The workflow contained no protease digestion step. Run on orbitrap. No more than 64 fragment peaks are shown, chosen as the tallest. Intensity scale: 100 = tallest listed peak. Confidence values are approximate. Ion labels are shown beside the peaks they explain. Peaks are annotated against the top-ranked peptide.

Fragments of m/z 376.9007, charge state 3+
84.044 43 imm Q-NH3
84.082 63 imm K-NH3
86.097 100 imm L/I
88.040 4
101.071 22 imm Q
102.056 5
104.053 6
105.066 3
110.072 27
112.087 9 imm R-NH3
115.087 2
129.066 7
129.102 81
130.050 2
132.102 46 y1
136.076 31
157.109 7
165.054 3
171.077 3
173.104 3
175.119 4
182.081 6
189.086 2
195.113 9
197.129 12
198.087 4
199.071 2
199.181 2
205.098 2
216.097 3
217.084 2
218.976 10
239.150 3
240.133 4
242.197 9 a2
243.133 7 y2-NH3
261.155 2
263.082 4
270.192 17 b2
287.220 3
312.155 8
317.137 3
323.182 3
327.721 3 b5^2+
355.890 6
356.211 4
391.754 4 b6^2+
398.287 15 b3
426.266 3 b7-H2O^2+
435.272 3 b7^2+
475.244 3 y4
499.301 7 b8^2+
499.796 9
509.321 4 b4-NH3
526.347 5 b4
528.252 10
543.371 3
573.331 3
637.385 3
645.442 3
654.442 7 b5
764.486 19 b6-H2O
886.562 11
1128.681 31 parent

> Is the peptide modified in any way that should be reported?
None to report.

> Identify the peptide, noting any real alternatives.
1. RIKQKQSQL 99%

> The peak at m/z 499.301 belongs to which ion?
Identity of m/z 499.301: b8^2+ - the first 8 residues (RIKQKQSQ), charge 2+.

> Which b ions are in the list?
b2, b3, b4, b5, b6, b7 and b8.

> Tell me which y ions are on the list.
y1 and y4.

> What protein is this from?
Transcription factor Dp-1 (TFDP1, Q14186), residues 215 to 223.